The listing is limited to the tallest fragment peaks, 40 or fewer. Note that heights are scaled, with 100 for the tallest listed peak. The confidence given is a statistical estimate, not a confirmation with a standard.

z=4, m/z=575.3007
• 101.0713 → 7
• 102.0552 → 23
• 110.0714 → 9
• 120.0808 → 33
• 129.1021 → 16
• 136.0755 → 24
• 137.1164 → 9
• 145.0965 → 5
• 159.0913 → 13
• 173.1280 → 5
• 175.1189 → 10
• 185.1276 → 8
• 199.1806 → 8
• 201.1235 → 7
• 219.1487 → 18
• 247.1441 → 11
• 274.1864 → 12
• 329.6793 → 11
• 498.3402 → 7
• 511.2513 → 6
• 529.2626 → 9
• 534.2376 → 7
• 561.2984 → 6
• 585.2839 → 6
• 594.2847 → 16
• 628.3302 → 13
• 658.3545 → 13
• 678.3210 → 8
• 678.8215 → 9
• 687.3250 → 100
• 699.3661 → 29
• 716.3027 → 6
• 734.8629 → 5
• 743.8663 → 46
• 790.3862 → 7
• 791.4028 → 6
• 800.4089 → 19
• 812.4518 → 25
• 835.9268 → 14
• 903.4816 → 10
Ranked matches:
1. KSPESVALIWERDEPGTEVR, 99%
Mods: none; Elemental formula: C100H160N28O34; Theoretical neutral mass: 2297.1652 Da; Matched intensity: 68%; Bond coverage: 10 of 19; From protein: Acetyl-coenzyme A synthetase 2-like, mitochondrial (ACSS1, Q9NUB1); Protein positions: 121-140; Species: Homo sapiens
Interpreted peaks: 687.33 y11++ | 743.87 y12++ | 699.37 b7+ | 812.45 b8+ | 102.06 Imm-E | 800.41 y13++ | 594.28 y10++ | 835.93 y14++ | 658.35 y6+ | 159.09 Imm-W | 628.33 b6+ | 274.19 y2+ | 329.68 y6++ | 175.12 y1+ | 678.82 y11-H2O++ iso1 | 529.26 b5+ | 185.13 AL internal | 678.32 y11-H2O++ | 585.28 y10-H2O++ | 561.30 y5+ | 791.40 y13-H2O++ | 511.25 b5-H2O+ | 734.86 y12-H2O++

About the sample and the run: Organism(s): Homo sapiens. Sample details: material: prostate tissue (FFPE radical prostatectomy); extract: whole cell protein extract, SAX fractionated; method: Super-SILAC spike-in reference, Q Exactive. Peptides were generated by digestion with trypsin. How were the ions fragmented? By HCD.